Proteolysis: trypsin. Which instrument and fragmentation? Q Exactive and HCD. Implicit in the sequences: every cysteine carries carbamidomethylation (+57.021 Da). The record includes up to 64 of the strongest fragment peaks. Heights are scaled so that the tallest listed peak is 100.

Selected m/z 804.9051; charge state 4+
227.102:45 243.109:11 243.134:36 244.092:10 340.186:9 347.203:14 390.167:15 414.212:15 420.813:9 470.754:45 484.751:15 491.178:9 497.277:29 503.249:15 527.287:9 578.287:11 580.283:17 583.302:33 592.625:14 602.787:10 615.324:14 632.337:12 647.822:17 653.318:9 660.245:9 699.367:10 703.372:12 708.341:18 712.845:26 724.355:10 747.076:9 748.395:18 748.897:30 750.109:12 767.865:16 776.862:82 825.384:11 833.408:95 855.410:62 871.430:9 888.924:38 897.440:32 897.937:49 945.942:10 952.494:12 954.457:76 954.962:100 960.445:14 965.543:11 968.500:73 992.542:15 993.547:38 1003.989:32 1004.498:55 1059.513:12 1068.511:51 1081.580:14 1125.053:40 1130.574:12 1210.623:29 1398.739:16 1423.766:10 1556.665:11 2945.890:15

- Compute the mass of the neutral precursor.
  Neutral mass = 4 × (m/z − 1.00728) = 3215.591 Da.

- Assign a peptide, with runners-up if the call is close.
  SQNLHQFIIEVNQLEEEGDRLFTEATR, very strong

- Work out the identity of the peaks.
  954.962: y16^2+ M+1 | 833.408: y14^2+ | 776.862: y13^2+ | 954.457: y16^2+ | 968.500: b8 | 855.410: b7 | 1004.498: y17^2+ M+1 | 1068.511: y18^2+ | 897.937: y15^2+ M+1 | 1125.053: y19^2+ | 993.547: y8 | 888.924: y15-NH3^2+ | 243.134: int IE | 583.302: y10^2+ | 897.440: y15^2+ | 1003.989: y17^2+ | 1210.623: b10 | 497.277: y8^2+ | 708.341: b6 | 647.822: y11^2+ | 580.283: b5 | 767.865: y13-H2O^2+ | 484.751: b8^2+ | 1081.580: b9 | 347.203: y3 | 1059.513: y18-H2O^2+ | 243.109: int QN | 724.355: y6 | 945.942: y16-NH3^2+

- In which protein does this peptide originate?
  Phosphate transport regulator (Cthe_3001, A3DJR8, Acetivibrio thermocellus), residues 137 to 163.